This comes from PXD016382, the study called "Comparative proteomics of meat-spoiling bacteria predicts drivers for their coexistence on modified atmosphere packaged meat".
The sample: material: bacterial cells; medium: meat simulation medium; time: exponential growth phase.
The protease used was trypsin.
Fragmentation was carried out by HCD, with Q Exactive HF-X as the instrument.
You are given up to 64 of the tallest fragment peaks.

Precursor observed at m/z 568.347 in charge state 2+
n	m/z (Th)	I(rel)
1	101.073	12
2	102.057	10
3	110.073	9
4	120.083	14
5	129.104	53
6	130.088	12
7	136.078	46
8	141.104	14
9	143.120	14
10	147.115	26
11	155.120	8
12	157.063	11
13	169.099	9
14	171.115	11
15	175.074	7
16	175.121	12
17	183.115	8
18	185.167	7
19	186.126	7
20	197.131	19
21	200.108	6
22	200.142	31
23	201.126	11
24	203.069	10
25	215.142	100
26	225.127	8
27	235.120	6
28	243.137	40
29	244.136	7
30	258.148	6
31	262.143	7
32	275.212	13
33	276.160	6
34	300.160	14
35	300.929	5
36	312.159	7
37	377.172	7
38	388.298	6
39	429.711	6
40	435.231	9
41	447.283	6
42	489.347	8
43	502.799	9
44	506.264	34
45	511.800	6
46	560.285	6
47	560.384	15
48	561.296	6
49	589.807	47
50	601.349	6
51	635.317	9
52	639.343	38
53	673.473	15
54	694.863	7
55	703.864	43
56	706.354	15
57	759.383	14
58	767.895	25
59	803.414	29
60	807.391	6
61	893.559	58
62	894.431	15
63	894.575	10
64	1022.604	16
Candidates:
- LEGYLATIKK, 99%
Modified residues: none; Monoisotopic mass: 1134.6649 Da; Cleavages seen: 9 of 9; Precursor neutral mass: 1134.679 Da
Peak identities: 215.142 (a2+), 893.559 (y8+), 129.104 (y1-H2O+), 136.078 (Y immonium), 243.137 (b2+), 147.115 (y1+), 1022.604 (y9+), 673.473 (y6+), 560.384 (y5+), 300.160 (b3+), 275.212 (y2+), 130.088 (y1-NH3+), 102.057 (E immonium), 502.799 (y9-H2O++), 489.347 (y4+), 225.127 (b2-H2O+), 511.800 (y9++), 388.298 (y3+), 447.283 (y8++)